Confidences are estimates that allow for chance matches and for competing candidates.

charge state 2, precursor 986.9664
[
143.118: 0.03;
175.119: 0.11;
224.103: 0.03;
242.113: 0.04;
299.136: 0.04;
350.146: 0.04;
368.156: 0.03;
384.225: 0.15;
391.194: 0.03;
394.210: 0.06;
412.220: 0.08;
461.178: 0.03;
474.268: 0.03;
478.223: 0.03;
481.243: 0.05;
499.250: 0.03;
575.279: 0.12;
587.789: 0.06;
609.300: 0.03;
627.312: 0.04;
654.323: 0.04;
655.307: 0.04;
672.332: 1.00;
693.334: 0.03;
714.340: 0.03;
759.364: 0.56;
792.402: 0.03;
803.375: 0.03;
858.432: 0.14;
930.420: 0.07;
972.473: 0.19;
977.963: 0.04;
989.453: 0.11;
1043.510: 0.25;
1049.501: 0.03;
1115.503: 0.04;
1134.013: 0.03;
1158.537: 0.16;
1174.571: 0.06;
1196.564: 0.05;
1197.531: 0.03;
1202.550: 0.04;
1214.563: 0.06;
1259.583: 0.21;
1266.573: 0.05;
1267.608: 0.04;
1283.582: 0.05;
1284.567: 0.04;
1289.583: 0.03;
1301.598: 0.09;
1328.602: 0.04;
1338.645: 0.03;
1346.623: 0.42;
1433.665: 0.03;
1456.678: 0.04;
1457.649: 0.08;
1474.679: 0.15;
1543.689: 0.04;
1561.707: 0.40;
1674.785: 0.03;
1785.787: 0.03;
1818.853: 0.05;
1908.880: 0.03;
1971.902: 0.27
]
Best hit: GPSGLSQSTDANVSPPSTDR, 0.99
Calculated mass: 1971.9134 Da
Mass error: +2.5 ppm
Cleavages seen: 17 of 19
Species: Sordaria macrospora
Peak annotations:
* 175.119 = y1
* 224.103 = b3-H2O
* 242.113 = b3
* 299.136 = b4
* 384.225 = a5
* 391.194 = y3
* 394.210 = b5-H2O
* 412.220 = b5
* 478.223 = y4
* 481.243 = b6-H2O
* 499.250 = b6
* 575.279 = y5
* 609.300 = b7-H2O
* 627.312 = b7
* 654.323 = y6-H2O
* 655.307 = y6-NH3
* 672.332 = y6
* 714.340 = b8
* 759.364 = y7
* 858.432 = y8
* 930.420 = b10
* 972.473 = y9
* 977.963 = parent-H2O^2
* 1043.510 = y10
* 1115.503 = b12
* 1158.537 = y11
* 1196.564 = b13-H2O
* 1197.531 = b13-NH3
* 1214.563 = b13
* 1259.583 = y12
* 1283.582 = b14-H2O
* 1284.567 = b14-NH3
* 1301.598 = b14
* 1328.602 = y13-H2O
* 1346.623 = y13
* 1456.678 = y14-H2O
* 1457.649 = y14-NH3
* 1474.679 = y14
* 1543.689 = y15-H2O
* 1561.707 = y15
* 1674.785 = y16
* 1818.853 = y18

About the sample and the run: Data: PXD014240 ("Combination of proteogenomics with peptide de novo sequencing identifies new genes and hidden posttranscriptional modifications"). The sample is from Sordaria macrospora. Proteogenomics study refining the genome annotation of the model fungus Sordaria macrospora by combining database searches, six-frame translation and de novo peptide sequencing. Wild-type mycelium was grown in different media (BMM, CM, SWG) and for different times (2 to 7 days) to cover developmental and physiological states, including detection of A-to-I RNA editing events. Experimental condition: strain: R19027 (wild type); genotype: wild type; genome: PRJNA391581; material: mycelium; time: 7 days; medium: BMM liquid medium; method: trypsin digestion, pH 8. enzyme=trypsin.